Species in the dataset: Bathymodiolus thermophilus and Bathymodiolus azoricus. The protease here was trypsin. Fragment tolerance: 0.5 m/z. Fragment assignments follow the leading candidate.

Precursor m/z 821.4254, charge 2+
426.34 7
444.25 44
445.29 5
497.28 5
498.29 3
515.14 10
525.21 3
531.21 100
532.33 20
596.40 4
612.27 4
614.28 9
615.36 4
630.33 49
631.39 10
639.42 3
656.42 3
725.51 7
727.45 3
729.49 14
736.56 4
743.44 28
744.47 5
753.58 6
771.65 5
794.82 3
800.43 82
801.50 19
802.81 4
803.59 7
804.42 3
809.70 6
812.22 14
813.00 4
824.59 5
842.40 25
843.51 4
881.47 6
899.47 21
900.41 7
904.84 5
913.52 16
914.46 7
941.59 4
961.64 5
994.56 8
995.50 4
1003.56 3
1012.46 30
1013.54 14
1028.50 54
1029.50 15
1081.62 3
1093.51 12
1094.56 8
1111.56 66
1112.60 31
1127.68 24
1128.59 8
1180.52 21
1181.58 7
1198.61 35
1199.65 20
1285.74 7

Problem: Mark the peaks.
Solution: 531.21 = y5+; 800.43 = y8+; 1111.56 = b12+; 1028.50 = y10+; 630.33 = y6+; 444.25 = y4+ or b5+; 1198.61 = y12+; 1112.60 = b12+ 13C; 1012.46 = b11+; 743.44 = y7+; 842.40 = b9+; 1127.68 = y11+; 899.47 = b10+; 532.33 = y5+ 13C; 1199.65 = y12+ 13C; 801.50 = y8+ 13C; 913.52 = y9+; 1029.50 = y10+ 13C; 812.22 = parent-H2O++; 729.49 = b8+; 1013.54 = b11+ 13C; 1093.51 = b12-H2O+; 631.39 = y6+ 13C; 515.14 = b6+ or y10++; 614.28 = b7+; 994.56 = b11-H2O+; 1094.56 = b12-H2O+ 13C; 1128.59 = y11+ 13C; 1285.74 = y13+; 914.46 = y9+ 13C; 900.41 = b10+ 13C; 881.47 = b10-H2O+; 744.47 = y7+ 13C; 497.28 = b6-H2O+; 615.36 = b7+ 13C; 843.51 = b9+ 13C; 596.40 = b7-H2O+; 995.50 = b11-H2O+ 13C; 612.27 = y6-H2O+; 736.56 = y15++

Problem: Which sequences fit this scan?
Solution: VADASAVDIGIVSPDGR (0.99)

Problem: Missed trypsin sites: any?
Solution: None.

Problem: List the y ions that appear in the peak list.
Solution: y5, y6, y7, y8, y9, y10, y11, y12, y13 and y15.

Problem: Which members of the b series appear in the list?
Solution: b7, b8, b9, b10, b11 and b12.